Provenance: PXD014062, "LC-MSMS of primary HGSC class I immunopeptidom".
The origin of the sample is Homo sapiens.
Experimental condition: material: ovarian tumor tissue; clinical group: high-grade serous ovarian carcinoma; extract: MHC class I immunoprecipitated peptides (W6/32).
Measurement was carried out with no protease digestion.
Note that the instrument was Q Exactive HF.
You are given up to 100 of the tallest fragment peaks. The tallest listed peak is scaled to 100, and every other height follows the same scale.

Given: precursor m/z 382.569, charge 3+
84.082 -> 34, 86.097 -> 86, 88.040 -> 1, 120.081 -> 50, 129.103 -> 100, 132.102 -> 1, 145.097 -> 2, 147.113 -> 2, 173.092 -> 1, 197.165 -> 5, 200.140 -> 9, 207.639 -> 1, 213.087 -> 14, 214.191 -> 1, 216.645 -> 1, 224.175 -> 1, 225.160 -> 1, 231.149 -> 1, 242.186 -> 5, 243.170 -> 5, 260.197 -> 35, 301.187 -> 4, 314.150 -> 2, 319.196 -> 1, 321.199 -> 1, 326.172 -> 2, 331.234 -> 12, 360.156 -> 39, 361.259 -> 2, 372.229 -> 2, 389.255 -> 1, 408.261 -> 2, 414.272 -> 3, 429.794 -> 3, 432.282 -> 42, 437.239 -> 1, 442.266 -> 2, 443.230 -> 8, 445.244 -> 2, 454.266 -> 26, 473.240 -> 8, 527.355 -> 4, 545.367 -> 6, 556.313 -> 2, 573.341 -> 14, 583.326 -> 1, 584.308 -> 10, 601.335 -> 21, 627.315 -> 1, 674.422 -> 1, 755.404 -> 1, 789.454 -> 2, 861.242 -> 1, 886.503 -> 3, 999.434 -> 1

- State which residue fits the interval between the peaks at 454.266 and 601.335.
  Delta = 147.069; match: phenylalanine (F) (residue mass 147.068).

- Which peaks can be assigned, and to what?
  84.082 [immonium K-17], 86.097 [immonium L/I], 88.040 [immonium D], 120.081 [immonium F], 132.102 [y1], 145.097 [int TA-28], 173.092 [int TA], 200.140 [int AK], 207.639 [y4-18^2+], 213.087 [int PD], 214.191 [a2], 216.645 [y4^2+], 224.175 [b2-18], 225.160 [b2-17], 242.186 [b2], 243.170 [y2-17], 260.197 [y2], 301.187 [int TAK], 326.172 [int LPD], 331.234 [y3], 360.156 [int PDF], 414.272 [y4-18], 432.282 [y4], 437.239 [b4-17], 454.266 [b4], 473.240 [int LPDF], 527.355 [y5-18], 545.367 [y5], 573.341 [a5], 583.326 [b5-18], 584.308 [b5-17], 601.335 [b5], 674.422 [y6-18], 789.454 [y7-18], 886.503 [b8]

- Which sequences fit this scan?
  * KLPDFLTAKL | 99%

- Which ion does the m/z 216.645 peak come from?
  At m/z 216.645: y4^2+, corresponding to the last 4 residues (TAKL), charge 2+.

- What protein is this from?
  Apoptosis inhibitor 5 (API5, Q9BZZ5), residues 356 to 365.